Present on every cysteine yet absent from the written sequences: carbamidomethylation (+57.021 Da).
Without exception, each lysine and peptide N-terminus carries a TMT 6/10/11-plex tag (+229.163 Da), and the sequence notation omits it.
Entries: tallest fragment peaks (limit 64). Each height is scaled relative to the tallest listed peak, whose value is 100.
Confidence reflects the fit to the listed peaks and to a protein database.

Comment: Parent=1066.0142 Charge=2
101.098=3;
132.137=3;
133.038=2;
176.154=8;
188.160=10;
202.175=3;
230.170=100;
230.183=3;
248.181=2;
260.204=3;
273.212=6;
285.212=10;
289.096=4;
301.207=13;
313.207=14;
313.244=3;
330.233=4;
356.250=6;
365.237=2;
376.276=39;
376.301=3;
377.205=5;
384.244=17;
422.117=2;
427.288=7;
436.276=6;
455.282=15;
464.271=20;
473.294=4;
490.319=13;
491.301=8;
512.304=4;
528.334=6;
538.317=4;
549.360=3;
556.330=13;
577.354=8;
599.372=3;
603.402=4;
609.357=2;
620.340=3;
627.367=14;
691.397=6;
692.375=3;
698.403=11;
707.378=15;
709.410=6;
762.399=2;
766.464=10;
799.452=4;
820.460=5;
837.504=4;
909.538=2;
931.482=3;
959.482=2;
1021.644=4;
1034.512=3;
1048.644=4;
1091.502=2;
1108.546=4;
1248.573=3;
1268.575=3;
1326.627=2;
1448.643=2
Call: M(ox)AATAATCCQLSEDK
Est. probability: 0.99
Other candidates: none
Molecular formula: C80[13C]8H149N21[15N]2O31S3
Monoisotopic mass: 2130.0161 Da
Error: -1.1 ppm
Cleavages seen: 9 of 14
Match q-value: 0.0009
Source protein: Alpha-fetoprotein (AFP, P02771)
Position in protein: 454-468
Measured neutral mass: 2130.014 Da
Order not shown by the fragments: A2-A6, C9-Q10
Matched peaks: 376.276 = y1 +K, 491.301 = y2 +D, 620.340 = y3 +E, 707.378 = y4 +S, 820.460 = y5 +L, 1108.546 = y7 +CQ, 1268.575 = y8 +C, 377.205 = b1 +M(ox), 762.399 = b6, 473.294 = y2-H2O, 931.482 = y6-NH3, 384.244 = b2-CH4SO, 455.282 = b3-CH4SO, 556.330 = b4-CH4SO, 627.367 = b5-CH4SO, 698.403 = b6-CH4SO, 799.452 = b7-CH4SO, 959.482 = b8-CH4SO, 230.170 = whole tag

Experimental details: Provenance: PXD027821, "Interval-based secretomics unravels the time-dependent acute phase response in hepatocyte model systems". The sample originates from Homo sapiens. Secretomes dried, processed by SP3, digested with trypsin/LysC, TMT-labelled, pooled, high-pH reversed-phase fractionated into 8 fractions; nanoLC C18 50 cm, DDA on Q Exactive Plus or Orbitrap Fusion Lumos. Conditions of this sample: material: secretome (cell culture supernatant). Enzymatic digestion was performed using trypsin.